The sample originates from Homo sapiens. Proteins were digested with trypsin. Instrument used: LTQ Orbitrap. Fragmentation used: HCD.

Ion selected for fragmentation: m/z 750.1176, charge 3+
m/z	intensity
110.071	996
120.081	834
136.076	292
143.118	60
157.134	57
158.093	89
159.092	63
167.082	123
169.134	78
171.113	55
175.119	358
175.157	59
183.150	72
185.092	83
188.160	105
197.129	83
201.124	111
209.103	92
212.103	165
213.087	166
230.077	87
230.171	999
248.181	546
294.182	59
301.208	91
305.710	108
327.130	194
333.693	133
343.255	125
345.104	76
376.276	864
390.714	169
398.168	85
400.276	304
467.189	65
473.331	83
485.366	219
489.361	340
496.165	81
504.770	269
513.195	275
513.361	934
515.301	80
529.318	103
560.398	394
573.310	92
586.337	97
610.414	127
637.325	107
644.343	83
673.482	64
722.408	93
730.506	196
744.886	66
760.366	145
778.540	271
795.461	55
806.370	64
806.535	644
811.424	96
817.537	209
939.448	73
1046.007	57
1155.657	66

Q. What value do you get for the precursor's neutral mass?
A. Neutral mass = 3 × (m/z − 1.00728) = 2247.331 Da.

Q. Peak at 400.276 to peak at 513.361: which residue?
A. Subtraction gives 113.085, which matches the residue mass of leucine or isoleucine (L/I) (113.084).

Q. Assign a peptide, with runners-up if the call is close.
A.
* [TMT6plex]-LGLPPVPDNADLSGLAIK[TMT6plex]: very high

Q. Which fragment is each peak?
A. 230.171 whole tag; 294.182 PPV internal; 327.130 PDN internal; 343.255 b1+; 376.276 y1+; 398.168 PDNA internal; 400.276 b2+; 485.366 a3+; 489.361 y2+; 513.195 PDNAD internal; 513.361 b3+; 560.398 y3+; 610.414 b4+; 673.482 y4+; 730.506 y5+; 778.540 a6+; 806.535 b6+; 817.537 y6+

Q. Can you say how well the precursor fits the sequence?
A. The calculated m/z comes out at 750.1154, for an error of +2.9 ppm.

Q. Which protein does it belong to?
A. Gamma-tubulin complex component 6 (TUBGCP6, Q96RT7), residues 230 to 247.